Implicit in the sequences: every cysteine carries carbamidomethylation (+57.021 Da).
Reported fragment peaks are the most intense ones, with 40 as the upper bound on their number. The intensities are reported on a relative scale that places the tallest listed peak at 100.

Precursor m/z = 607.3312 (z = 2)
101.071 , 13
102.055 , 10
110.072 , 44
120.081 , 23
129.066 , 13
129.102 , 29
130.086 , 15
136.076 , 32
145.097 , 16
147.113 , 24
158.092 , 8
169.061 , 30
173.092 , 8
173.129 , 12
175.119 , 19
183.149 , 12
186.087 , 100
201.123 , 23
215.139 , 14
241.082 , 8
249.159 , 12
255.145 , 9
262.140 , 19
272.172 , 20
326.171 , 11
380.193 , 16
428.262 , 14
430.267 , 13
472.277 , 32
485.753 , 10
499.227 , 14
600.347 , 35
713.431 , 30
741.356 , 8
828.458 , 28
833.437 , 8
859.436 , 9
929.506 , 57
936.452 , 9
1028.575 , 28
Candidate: GQVTDISQLPR
Confidence: firm
PTMs: none
Chemical formula: C51H88N16O18
Calculated mass: 1212.6463 Da
Share of listed intensity explained: 49%
Backbone bonds with an ion: 7 of 10
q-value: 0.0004
Organism: Saccharomyces cerevisiae
Measured neutral mass: 1212.648 Da
Peptide ends: one end was not made by the enzyme
Annotated peaks: 186.087 is b2+, 929.506 is y8+, 600.347 is y5+, 713.431 is y6+, 169.061 is b2-NH3+, 1028.575 is y9+, 828.458 is y7+, 201.123 is internal-VT, 272.172 is y2+, 175.119 is y1+, 101.071 is imm Q, 173.129 is internal-VT-CO, 255.145 is y2-NH3+, 158.092 is a2+

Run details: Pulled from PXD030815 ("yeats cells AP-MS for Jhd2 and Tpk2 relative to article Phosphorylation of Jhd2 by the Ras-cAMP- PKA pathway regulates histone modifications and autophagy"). This sample is of Saccharomyces cerevisiae origin. Digestion of the proteins employed trypsin. Peptides were fragmented with HCD and the spectra were recorded on Q Exactive HF.